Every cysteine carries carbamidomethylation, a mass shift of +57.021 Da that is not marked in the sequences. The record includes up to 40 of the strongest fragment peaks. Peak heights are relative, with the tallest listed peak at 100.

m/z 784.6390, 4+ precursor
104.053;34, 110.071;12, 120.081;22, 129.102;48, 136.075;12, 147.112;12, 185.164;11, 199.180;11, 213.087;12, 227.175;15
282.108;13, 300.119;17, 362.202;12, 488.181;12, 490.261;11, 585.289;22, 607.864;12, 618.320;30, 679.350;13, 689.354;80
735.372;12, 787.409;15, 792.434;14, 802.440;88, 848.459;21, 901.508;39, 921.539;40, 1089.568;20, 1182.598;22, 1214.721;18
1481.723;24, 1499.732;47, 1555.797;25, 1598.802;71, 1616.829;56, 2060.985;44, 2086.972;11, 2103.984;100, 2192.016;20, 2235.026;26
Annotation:
y1: 147.11
y3: 362.20
y4: 490.26
y5: 618.32
y6: 689.35
y7: 802.44
y8: 901.51
y10: 1089.57
b4: 585.29
b9: 1182.60
b18: 2103.98
b19: 2235.03
y1-H2O: 129.10
b12-H2O: 1499.73
b13-H2O: 1598.80
b18-NH3: 2086.97
PD internal: 213.09
PDS-H2O internal: 282.11
PDS internal: 300.12
PDSMG internal: 488.18
imm M: 104.05
imm H: 110.07
imm F: 120.08
imm Y: 136.08
Best candidate: YRQHPDTIK[Carbamyl]FTSVPDSMGMVLAQQNTK
Estimated probability: 30%
Other possibilities: none

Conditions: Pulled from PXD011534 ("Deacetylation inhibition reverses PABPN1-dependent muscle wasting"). Species of origin: Mus musculus. Sample details: genotype: PABPN1 knockdown (shRNA); extract: acetyl-lysine peptide enrichment. Enzyme: trypsin. The peptides were measured on Q Exactive.